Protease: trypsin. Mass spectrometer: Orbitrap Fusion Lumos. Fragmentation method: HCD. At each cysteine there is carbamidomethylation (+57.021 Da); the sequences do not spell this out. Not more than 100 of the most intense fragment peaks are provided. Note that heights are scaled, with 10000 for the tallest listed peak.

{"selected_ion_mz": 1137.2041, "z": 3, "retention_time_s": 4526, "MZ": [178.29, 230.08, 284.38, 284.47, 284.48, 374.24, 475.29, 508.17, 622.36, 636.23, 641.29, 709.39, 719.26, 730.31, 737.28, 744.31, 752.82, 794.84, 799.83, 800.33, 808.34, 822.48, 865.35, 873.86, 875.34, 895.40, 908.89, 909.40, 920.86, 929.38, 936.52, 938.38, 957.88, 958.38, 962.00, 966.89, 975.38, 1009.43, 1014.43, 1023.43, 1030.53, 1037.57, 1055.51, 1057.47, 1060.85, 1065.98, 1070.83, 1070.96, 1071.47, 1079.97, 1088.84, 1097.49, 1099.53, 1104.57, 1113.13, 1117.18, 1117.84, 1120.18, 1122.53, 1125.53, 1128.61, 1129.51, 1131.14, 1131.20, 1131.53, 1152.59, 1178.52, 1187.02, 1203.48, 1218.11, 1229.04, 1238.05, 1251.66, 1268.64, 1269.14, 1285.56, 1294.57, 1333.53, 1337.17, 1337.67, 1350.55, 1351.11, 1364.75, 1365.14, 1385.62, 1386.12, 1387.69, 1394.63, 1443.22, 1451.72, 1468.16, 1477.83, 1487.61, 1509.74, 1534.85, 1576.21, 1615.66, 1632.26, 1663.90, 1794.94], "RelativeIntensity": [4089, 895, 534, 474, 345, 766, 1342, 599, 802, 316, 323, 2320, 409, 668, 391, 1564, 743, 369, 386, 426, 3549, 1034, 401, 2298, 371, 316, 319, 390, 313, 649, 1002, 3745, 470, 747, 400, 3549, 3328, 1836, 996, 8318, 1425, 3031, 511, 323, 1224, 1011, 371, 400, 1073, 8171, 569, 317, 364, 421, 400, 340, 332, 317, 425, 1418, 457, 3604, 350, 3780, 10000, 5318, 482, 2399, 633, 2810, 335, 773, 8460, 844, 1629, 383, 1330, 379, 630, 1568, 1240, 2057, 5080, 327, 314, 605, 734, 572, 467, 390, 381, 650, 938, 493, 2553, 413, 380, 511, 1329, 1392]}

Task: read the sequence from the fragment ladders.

The precursor ion at m/z 1137.2041 carries charge 3+, so its neutral mass is 3408.590 Da.

The y ladder begins at 19.018 (water plus a proton) and is read from the C-terminus:
y(n) 374.24: +355.22 = an unresolved gap
y(n) 475.29: +101.05 = T
y(n) 622.36: +147.07 = F
y(n) 709.39: +87.03 = S
y(n) 822.48: +113.09 = L/I
y(n) 936.52: +114.04 = N
y(n) 1037.57: +101.05 = T
y(n) 1152.59: +115.02 = D
y(n) 1251.66: +99.07 = V
y(n) 1364.75: +113.09 = L/I
y(n) 1477.83: +113.08 = L/I
y(n) 1534.85: +57.02 = G
y(n) 1663.90: +129.05 = E
y(n) 1794.94: +131.04 = M
Last y -> MH+ (whole peptide): 1614.66 = an unresolved gap

b ladder from the N-terminus, baseline proton = 1.007:
b2 230.08: +229.07 = perhaps D + N (order unknown)
b4 508.17: +278.09 = perhaps D + Y, or F + M, or M + M(+15.99) (order unknown)
b5 636.23: +128.06 = Q
b6 737.28: +101.05 = T
b8 975.38: +238.10 = perhaps H + T (order unknown)
b10 1203.48: +228.10 = perhaps D + L/I, or E + V, or M + P, or N + N (order unknown)
b11 1350.55: +147.07 = F
b12 1487.61: +137.06 = H
b13 1615.66: +128.05 = Q

Combined: (229.07 Da)(278.09 Da)QT(238.10 Da)(228.10 Da)FHQMEGLLVDTNLSFT(355.22 Da). These steps give only the mass of each gap. Mass does not tell L from I, so L stands for either.

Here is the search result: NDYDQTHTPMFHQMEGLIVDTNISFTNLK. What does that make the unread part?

229.07 Da is ND, whose residues add up to 229.070.
278.09 Da is YD, whose residues add up to 278.090.
238.10 Da is HT, whose residues add up to 238.107.
228.10 Da is PM, whose residues add up to 228.093.
355.22 Da is NLK, whose residues add up to 355.222.
The whole peptide comes to 3408.575 Da, against 3408.590 measured.

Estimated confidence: confident, 99%
Explained peaks:
b(2) 230.08
y(3) 374.24
y(4) 475.29
b(4) 508.17
y(5) 622.36
b(5) 636.23
int. PMFHQ 641.29
y(6) 709.39
b(6)-H2O 719.26
b(6) 737.28
b(12) 2+ 744.31
b(13)-NH3 2+ 799.83
b(13)-NH3 2+ iso1 800.33
b(13) 2+ 808.34
y(7) 822.48
b(14) 2+ 873.86
b(15)-H2O 2+ 929.38
y(8) 936.52
b(15) 2+ 938.38
b(16)-H2O 2+ 957.88
b(16)-NH3 2+ 958.38
y(17) 2+ 962.00
b(16) 2+ 966.89
b(8) 975.38
b(17)-H2O 2+ 1014.43
b(17) 2+ 1023.43
y(18) 2+ 1030.53
y(9) 1037.57
y(27) 3+ 1060.85
b(18)-H2O 2+ 1070.96
b(18)-NH3 2+ 1071.47
b(18) 2+ 1079.97
b(19) 2+ 1129.51
p-H2O 3+ 1131.20
p-NH3 3+ 1131.53
y(10) 1152.59
b(20) 2+ 1187.02
b(10) 1203.48
y(21) 2+ 1218.11
b(21)-NH3 2+ 1229.04
y(11) 1251.66
y(22) 2+ 1268.64
y(22) 2+ iso1 1269.14
b(22)-H2O 2+ 1285.56
b(22) 2+ 1294.57
b(11)-NH3 1333.53
y(23) 2+ 1337.17
y(23) 2+ iso1 1337.67
b(11) 1350.55
b(23) 2+ 1351.11
y(12) 1364.75
b(24)-H2O 2+ 1385.62
b(24)-NH3 2+ 1386.12
y(24) 2+ 1387.69
b(24) 2+ 1394.63
y(25)-NH3 2+ 1443.22
y(25) 2+ 1451.72
b(25) 2+ 1468.16
y(13) 1477.83
b(12) 1487.61
y(14) 1534.85
b(13) 1615.66
b(28) 2+ 1632.26
y(15) 1663.90
y(16) 1794.94